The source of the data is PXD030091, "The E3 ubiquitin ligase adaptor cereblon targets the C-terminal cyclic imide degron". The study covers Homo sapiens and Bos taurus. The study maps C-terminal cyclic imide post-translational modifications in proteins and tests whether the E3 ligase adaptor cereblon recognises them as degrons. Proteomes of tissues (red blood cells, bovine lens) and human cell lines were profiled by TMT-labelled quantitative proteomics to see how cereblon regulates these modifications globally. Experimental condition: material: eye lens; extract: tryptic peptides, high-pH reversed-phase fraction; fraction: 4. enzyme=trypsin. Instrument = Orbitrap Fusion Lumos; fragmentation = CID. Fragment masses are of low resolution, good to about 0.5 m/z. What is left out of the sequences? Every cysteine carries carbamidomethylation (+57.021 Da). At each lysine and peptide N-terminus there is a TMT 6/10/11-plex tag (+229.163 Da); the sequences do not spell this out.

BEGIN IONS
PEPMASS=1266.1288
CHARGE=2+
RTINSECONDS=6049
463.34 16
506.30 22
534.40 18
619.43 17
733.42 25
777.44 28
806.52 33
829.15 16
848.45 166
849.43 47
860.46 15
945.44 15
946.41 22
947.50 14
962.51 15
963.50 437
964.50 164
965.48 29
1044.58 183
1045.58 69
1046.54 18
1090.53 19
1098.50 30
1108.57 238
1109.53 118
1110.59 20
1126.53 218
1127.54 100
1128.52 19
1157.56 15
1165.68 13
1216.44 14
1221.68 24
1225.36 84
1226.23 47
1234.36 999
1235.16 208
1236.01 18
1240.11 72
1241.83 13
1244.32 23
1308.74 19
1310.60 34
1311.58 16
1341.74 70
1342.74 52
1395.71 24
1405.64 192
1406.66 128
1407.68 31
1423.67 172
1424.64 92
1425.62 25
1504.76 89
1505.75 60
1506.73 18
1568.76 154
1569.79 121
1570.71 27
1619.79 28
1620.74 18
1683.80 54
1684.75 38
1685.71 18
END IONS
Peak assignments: 463.34 y2 +SK | 777.44 y5 +GWA | 1108.57 y8 +PSM[Oxidation] | 1221.68 y9 +L | 1568.76 y12 +YPS | 1683.80 y13 +D | 506.30 b2 +FE | 733.42 b4 +LN | 848.45 b5 +D | 963.50 b6 +D | 1126.53 b7 +Y | 1310.60 b9 +PS | 1423.67 b10 +L | 945.44 b6-H2O | 946.41 b6-NH3 | 1098.50 a7 | 1395.71 a10 | 1405.64 y11 or b10-H2O | 849.43 b5 isotope | 947.50 b6-NH3 isotope | 964.50 b6 isotope | 1127.54 b7 isotope | 1311.58 b9 isotope | 1424.64 b10 isotope | 1569.79 y12 isotope | 1684.75 y13 isotope
Leading candidate: FELNDDYPSLPSM[Oxidation]GWASK (confidence 99%)
Modified residues: oxidation on M13; Precursor mass error: -1.0 ppm; Share of listed intensity explained: 48%; Cleavages seen: 9 of 17; Taxon: Bos taurus; Measured neutral mass: 2530.243 Da